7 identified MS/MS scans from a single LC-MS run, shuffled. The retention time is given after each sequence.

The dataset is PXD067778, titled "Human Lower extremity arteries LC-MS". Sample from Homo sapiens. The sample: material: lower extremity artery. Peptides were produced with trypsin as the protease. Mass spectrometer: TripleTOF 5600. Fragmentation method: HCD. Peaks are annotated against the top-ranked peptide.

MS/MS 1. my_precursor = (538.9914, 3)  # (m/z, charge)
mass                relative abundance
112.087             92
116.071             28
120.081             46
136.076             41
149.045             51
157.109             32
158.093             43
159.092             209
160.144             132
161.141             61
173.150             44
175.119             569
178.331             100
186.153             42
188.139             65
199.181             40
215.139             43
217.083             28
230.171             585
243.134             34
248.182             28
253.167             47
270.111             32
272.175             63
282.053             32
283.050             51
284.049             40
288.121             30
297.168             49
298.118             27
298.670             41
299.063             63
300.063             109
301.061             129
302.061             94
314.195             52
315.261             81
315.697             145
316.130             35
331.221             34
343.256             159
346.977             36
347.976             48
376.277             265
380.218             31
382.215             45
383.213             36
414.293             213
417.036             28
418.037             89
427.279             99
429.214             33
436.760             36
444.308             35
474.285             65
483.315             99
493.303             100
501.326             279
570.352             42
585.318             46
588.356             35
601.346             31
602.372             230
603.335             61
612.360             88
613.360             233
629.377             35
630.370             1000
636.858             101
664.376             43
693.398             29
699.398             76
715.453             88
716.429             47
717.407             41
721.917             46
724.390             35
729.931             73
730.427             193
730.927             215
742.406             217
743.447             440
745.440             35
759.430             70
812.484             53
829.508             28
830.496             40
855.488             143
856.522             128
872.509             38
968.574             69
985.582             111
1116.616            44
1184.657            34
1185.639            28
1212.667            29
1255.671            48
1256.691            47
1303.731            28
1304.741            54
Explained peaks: {"175.119": "y1 +R", "331.221": "y2 +R", "444.308": "y3 +I", "315.697": "y4++ +W", "759.430": "y5 +E", "380.218": "y5++", "872.509": "y6 +L", "436.760": "y6++", "493.303": "y7++ +L", "601.346": "y9++ +SE", "636.858": "y10++ +A", "343.256": "b1 +[TMT6plex]-L", "414.293": "b2 +A", "501.326": "b3 +S", "630.370": "b4 +E", "743.447": "b5 +L", "985.582": "b7 +LE", "157.109": "y1-H2O", "158.093": "y1-NH3", "314.195": "y2-NH3", "427.279": "y3-NH3", "613.360": "y4-NH3", "742.406": "y5-NH3", "855.488": "y6-NH3", "968.574": "y7-NH3", "1184.657": "y9-NH3", "483.315": "b3-H2O", "612.360": "b4-H2O", "315.261": "a1", "602.372": "a4", "215.139": "int(EL-CO)", "217.083": "int(SE)", "243.134": "int(EL)", "270.111": "int(ASE-H2O)", "288.121": "int(ASE)", "298.118": "int(EW-H2O)", "316.130": "int(EW)", "429.214": "int(LEW)", "585.318": "int(EWIR)", "112.087": "immonium R-NH3", "159.092": "immonium W", "230.171": "intact tag"}
Peptide call: [TMT6plex]-LASELLEWIRR, probability 0.99
Recorded at 83.6 min

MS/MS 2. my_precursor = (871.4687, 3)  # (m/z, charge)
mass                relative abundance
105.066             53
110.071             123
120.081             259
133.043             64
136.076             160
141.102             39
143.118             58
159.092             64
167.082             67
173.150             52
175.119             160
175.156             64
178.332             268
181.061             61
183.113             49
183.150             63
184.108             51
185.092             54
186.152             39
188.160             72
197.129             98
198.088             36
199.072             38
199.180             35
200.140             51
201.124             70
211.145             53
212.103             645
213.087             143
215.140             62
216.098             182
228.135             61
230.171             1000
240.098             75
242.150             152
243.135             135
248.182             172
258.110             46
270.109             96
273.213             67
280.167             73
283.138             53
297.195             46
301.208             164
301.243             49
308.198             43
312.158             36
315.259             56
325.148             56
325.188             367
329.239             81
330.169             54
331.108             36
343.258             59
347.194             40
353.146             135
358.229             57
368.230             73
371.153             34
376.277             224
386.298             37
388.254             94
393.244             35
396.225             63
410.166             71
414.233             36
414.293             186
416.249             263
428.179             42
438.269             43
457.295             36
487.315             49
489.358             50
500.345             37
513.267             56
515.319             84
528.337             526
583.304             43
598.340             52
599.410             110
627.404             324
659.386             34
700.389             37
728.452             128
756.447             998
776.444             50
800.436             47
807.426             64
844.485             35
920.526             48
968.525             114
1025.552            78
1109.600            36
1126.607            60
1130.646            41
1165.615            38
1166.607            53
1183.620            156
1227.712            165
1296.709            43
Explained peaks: {"347.194": "y3 +SQL", "301.208": "b1 +[TMT6plex]-A", "414.293": "b2 +L", "528.337": "b3 +N", "627.404": "b4 +V", "756.447": "b5 +E", "968.525": "b7 +PD", "1025.552": "b8 +G", "1126.607": "b9 +T", "1183.620": "b10 +G", "1296.709": "b11 +L", "242.150": "y2-H2O", "243.135": "y2-NH3", "330.169": "y3-NH3", "1165.615": "b10-H2O", "273.213": "a1", "386.298": "a2", "500.345": "a3", "599.410": "a4", "728.452": "a5", "198.088": "int(GTG-H2O)", "216.098": "int(GTG)", "270.109": "int(PDG)", "325.188": "int(PNI)", "396.225": "int(LAPN)", "428.179": "int(PDGTG)", "438.269": "int(PNII)", "133.043": "immonium C(cam)", "230.171": "intact tag"}
Peptide call: [TMT6plex]-ALNVEPDGTGLTC[Carbamidomethyl]SLAPNIISQL, probability 0.99
Recorded at 90.5 min

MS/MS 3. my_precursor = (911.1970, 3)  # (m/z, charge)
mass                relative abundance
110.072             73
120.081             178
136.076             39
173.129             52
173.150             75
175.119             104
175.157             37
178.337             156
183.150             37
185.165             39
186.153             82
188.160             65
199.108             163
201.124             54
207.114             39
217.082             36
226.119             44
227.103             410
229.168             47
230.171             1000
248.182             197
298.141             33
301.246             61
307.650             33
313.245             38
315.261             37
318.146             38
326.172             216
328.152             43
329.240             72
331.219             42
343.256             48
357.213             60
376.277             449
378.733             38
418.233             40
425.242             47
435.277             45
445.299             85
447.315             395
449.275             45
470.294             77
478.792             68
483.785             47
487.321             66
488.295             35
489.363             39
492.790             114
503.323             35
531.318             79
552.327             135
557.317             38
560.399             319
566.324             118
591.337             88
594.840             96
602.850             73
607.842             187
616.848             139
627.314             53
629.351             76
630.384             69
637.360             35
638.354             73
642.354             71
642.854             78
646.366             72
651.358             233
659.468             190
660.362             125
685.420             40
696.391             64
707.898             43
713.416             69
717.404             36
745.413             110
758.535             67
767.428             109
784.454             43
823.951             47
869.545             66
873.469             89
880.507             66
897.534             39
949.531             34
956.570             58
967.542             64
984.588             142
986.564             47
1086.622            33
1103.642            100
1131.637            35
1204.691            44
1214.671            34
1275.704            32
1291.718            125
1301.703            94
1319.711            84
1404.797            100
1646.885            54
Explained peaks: {"376.277": "y1 +K[TMT6plex]", "447.315": "y2 +A", "560.399": "y3 +L", "659.468": "y4 +V", "758.535": "y5 +V", "331.219": "b1 +[TMT6plex]-T", "487.321": "b2 +R", "713.416": "b4 +PE", "357.213": "b4++", "784.454": "b5 +A", "897.534": "b6 +L", "449.275": "b6++", "492.790": "b7++ +S", "1131.637": "b8 +F", "566.324": "b8++", "616.848": "b9++ +T", "1319.711": "b10 +S", "660.362": "b10++", "1646.885": "b13 +IVD", "823.951": "b13++", "470.294": "b2-NH3", "696.391": "b4-NH3", "767.428": "b5-NH3", "880.507": "b6-NH3", "967.542": "b7-NH3", "483.785": "b7-H2O++", "557.317": "b8-H2O++", "1214.671": "b9-H2O", "607.842": "b9-H2O++", "1301.703": "b10-H2O", "651.358": "b10-H2O++", "707.898": "b11-H2O++", "685.420": "a4", "869.545": "a6", "1103.642": "a8", "1291.718": "a10", "298.141": "int(PEA)", "326.172": "int(PEV)", "328.152": "int(TPE)", "425.242": "int(PEVV)", "120.081": "immonium F", "230.171": "intact tag"}
Peptide call: [TMT6plex]-TRPEALSFTSIVDTPEVVLAK[TMT6plex], probability 0.99
Further peaks fit a co-eluting peptide: [TMT6plex]-MGLVDQLVEPLGPGLK[TMT6plex]PPEER (3+), giving y1 175.119, b2 418.233, b3 531.318, y5 627.314, b4 630.384, b5 745.413, b6 873.469, b7 986.564
Recorded at 79.2 min

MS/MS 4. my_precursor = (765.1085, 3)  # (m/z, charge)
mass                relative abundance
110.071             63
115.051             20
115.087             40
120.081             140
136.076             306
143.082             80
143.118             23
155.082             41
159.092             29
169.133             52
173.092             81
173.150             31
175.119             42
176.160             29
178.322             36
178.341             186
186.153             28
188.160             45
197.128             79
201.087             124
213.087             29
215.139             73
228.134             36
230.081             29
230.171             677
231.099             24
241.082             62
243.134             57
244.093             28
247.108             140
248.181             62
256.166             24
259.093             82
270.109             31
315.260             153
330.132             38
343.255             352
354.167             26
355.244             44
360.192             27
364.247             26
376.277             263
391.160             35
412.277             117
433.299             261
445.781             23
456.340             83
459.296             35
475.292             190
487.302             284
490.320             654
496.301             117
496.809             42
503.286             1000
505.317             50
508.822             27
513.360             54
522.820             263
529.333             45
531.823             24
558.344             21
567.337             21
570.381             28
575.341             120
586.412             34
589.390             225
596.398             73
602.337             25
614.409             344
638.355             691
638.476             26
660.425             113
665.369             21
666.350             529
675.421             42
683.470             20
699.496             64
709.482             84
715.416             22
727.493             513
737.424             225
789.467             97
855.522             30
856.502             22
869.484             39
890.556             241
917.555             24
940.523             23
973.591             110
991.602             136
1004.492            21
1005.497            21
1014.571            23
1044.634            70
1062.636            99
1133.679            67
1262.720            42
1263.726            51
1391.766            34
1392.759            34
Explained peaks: {"376.277": "y1 +K[TMT6plex]", "433.299": "y2 +G", "490.320": "y3 +G", "589.390": "y4 +V", "660.425": "y5 +A", "789.467": "y6 +E", "343.255": "b1 +[TMT6plex]-L", "456.340": "b2 +L", "513.360": "b3 +G", "614.409": "b4 +T", "727.493": "b5 +I", "890.556": "b6 +Y", "991.602": "b7 +T", "1062.636": "b8 +A", "1133.679": "b9 +A", "1262.720": "b10 +E", "1391.766": "b11 +E", "1014.571": "y8-NH3", "596.398": "b4-H2O", "709.482": "b5-H2O", "973.591": "b7-H2O", "1044.634": "b8-H2O", "315.260": "a1", "586.412": "a4", "699.496": "a5", "228.134": "int(AVG)", "330.132": "int(AEE)", "136.076": "immonium Y", "230.171": "intact tag", "1263.726": "b10 M+1", "1392.759": "b11 M+1"}
Peptide call: [TMT6plex]-LLGTIYTAAEEIEAVGGK[TMT6plex], probability 0.99
Recorded at 92.3 min

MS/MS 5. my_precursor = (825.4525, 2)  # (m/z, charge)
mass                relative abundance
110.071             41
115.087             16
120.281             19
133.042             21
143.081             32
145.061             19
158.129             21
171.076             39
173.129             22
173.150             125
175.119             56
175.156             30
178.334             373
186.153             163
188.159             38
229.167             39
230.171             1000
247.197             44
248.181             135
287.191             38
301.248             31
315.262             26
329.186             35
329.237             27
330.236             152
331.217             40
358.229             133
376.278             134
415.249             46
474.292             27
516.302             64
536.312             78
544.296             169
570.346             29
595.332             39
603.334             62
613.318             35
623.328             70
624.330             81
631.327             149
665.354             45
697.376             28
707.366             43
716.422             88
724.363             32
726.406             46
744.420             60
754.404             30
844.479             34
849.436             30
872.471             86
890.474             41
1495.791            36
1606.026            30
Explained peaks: {"376.278": "y1 +K[TMT6plex]", "536.312": "y2 +C[Carbamidomethyl]", "665.354": "y3 +E", "358.229": "b1 +[TMT6plex]-Q", "415.249": "b2 +G", "544.296": "b3 +E", "631.327": "b4 +S", "744.420": "b5 +I", "872.471": "b6 +Q", "613.318": "b4-H2O", "726.406": "b5-H2O", "330.236": "a1", "516.302": "a3", "603.334": "a4", "716.422": "a5", "844.479": "a6", "329.186": "int(SIQ)", "133.042": "immonium C(cam)", "230.171": "intact tag"}
Peptide call: [TMT6plex]-QGESIQLEC[Carbamidomethyl]K[TMT6plex], probability 0.99
Recorded at 48.0 min

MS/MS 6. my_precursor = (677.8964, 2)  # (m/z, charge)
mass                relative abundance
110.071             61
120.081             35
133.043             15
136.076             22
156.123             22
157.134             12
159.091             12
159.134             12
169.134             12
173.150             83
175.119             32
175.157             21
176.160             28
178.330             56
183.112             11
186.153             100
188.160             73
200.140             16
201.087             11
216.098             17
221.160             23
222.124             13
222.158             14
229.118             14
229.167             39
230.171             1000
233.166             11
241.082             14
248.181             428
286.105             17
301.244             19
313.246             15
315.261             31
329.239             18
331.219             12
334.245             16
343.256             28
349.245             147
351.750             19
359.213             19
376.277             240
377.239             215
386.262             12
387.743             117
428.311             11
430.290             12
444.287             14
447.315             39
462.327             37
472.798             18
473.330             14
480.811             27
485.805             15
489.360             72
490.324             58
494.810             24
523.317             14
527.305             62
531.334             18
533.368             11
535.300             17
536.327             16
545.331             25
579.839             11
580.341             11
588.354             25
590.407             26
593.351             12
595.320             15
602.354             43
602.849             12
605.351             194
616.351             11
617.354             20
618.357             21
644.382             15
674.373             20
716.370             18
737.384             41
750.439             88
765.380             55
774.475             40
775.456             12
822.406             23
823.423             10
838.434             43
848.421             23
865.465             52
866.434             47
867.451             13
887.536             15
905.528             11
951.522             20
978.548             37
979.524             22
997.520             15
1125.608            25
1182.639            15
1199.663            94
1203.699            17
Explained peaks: {"376.277": "y1 +K[TMT6plex]", "489.360": "y2 +L", "590.407": "y3 +T", "750.439": "y4 +C[Carbamidomethyl]", "865.465": "y5 +D", "978.548": "y6 +I", "377.239": "b1 +[TMT6plex]-F", "490.324": "b2 +I", "605.351": "b3 +D", "765.380": "b4 +C[Carbamidomethyl]", "866.434": "b5 +T", "979.524": "b6 +L", "848.421": "b5-H2O", "349.245": "a1", "462.327": "a2", "737.384": "a4", "838.434": "a5", "951.522": "a6", "120.081": "immonium F", "133.043": "immonium C(cam)", "230.171": "intact tag"}
Peptide call: [TMT6plex]-FIDC[Carbamidomethyl]TLK[TMT6plex], probability 0.99
Recorded at 61.3 min

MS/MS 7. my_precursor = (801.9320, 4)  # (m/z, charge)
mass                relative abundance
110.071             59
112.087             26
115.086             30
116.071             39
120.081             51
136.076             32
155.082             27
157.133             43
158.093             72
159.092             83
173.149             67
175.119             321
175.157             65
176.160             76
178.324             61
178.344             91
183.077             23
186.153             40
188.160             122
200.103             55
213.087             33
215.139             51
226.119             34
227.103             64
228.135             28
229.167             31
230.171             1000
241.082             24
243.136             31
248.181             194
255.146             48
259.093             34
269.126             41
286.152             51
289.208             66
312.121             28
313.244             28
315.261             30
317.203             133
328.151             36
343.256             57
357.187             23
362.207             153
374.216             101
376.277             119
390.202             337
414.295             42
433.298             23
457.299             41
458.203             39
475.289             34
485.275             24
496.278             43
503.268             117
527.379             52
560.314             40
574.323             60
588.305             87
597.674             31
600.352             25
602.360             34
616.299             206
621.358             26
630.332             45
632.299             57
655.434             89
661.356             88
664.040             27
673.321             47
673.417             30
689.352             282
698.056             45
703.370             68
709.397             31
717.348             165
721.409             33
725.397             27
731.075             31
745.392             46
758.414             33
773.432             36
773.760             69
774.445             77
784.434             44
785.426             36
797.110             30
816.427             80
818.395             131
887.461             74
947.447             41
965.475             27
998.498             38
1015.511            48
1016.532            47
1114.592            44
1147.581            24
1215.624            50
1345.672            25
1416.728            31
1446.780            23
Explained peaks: {"175.119": "y1 +R", "374.216": "y3 +AQ", "503.268": "y4 +E", "632.299": "y5 +E", "745.392": "y6 +L", "816.427": "y7 +A", "887.461": "y8 +A", "1015.511": "y9 +Q", "1114.592": "y10 +V", "1215.624": "y11 +T", "317.203": "b1 +[TMT6plex]-S", "574.323": "b3 +WA", "703.370": "b4 +E", "818.395": "b5 +D", "947.447": "b6 +E", "664.040": "b11+++", "773.432": "b14+++ +TVQ", "797.110": "b15+++ +A", "158.093": "y1-NH3", "286.152": "y2-NH3", "357.187": "y3-NH3", "998.498": "y9-NH3", "485.275": "b2-H2O", "289.208": "a1", "475.289": "a2", "112.087": "immonium R-NH3", "159.092": "immonium W", "230.171": "intact tag", "773.760": "b14+++ M+1"}
Peptide call: [TMT6plex]-SWAEDEK[TMT6plex]QK[TMT6plex]AETVQAALEEAQR, probability 0.99
Recorded at 72.0 min